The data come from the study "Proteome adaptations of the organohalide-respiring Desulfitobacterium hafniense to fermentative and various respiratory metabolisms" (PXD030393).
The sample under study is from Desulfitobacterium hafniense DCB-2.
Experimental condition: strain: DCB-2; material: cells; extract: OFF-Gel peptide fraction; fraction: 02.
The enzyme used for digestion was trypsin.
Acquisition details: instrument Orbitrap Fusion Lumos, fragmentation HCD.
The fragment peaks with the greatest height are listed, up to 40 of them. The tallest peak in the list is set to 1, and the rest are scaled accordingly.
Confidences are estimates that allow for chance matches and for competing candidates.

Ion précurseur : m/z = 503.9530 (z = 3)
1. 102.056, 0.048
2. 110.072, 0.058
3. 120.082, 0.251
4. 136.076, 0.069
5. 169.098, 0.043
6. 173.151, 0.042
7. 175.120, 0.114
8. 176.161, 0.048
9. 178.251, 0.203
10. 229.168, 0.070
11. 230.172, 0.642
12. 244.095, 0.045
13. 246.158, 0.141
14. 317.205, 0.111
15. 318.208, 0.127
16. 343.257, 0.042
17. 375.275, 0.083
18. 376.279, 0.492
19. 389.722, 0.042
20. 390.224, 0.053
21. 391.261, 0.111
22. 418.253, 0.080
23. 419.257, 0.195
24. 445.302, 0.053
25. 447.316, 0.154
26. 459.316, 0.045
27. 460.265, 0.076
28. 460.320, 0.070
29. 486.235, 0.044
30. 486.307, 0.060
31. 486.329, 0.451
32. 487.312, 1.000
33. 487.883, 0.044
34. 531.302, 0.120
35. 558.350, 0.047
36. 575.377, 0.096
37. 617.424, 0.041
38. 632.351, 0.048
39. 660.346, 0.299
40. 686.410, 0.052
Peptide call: [TMT6plex]-TEAEFQQAK[TMT6plex]
Confidence in the match: 0.99
Other candidates: none
PTMs: a TMT 6/10/11-plex tag on the N-terminus and a TMT 6/10/11-plex tag on K9; Elemental formula: C61[13C]8H110N14[15N]2O21; Monoisotopic mass: 1508.8241 Da; Intensity explained: 40%; Backbone bonds with an ion: 6 of 8; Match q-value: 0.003; From protein: Circadian input-output histidine kinase CikA (Dhaf_4541, B8FWP4); Residues: 382-390; Taxon: Desulfitobacterium hafniense; Observed mass: 1508.837 Da
Fragment annotation:
1. 102.056, 0.048 immonium E
2. 110.072, 0.058 n/a
3. 120.082, 0.251 immonium F
4. 136.076, 0.069 n/a
5. 169.098, 0.043 n/a
6. 173.151, 0.042 n/a
7. 175.120, 0.114 n/a
8. 176.161, 0.048 n/a
9. 178.251, 0.203 n/a
10. 229.168, 0.070 n/a
11. 230.172, 0.642 tag ion
12. 244.095, 0.045 n/a
13. 246.158, 0.141 n/a
14. 317.205, 0.111 n/a
15. 318.208, 0.127 n/a
16. 343.257, 0.042 n/a
17. 375.275, 0.083 n/a
18. 376.279, 0.492 y1
19. 389.722, 0.042 n/a
20. 390.224, 0.053 n/a
21. 391.261, 0.111 n/a
22. 418.253, 0.080 n/a
23. 419.257, 0.195 n/a
24. 445.302, 0.053 n/a
25. 447.316, 0.154 y2
26. 459.316, 0.045 n/a
27. 460.265, 0.076 b2
28. 460.320, 0.070 n/a
29. 486.235, 0.044 n/a
30. 486.307, 0.060 n/a
31. 486.329, 0.451 n/a
32. 487.312, 1.000 n/a
33. 487.883, 0.044 n/a
34. 531.302, 0.120 b3
35. 558.350, 0.047 y3-NH3
36. 575.377, 0.096 y3
37. 617.424, 0.041 n/a
38. 632.351, 0.048 a4
39. 660.346, 0.299 b4
40. 686.410, 0.052 y4-NH3